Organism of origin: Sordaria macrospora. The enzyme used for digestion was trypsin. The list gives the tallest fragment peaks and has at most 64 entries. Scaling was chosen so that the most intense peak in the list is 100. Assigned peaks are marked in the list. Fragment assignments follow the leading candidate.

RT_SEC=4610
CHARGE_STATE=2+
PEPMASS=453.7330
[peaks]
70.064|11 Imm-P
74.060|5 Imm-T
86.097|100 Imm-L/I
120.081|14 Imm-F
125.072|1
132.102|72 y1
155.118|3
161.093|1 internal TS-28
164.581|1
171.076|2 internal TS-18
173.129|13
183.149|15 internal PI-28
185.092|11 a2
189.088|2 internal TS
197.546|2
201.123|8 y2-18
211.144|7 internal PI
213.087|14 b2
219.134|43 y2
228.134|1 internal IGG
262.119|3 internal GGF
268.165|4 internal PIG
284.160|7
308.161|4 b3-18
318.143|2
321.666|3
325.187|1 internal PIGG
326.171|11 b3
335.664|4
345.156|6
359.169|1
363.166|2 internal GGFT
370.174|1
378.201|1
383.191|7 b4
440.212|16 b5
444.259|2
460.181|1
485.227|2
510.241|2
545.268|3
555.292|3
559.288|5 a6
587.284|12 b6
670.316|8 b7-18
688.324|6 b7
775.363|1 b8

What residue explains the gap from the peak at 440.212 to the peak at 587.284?
The gap is 147.072, which matches phenylalanine (F), residue mass 147.068.

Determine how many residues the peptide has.
9 amino acid residues.

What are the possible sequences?
DPIGGFTSL - 99%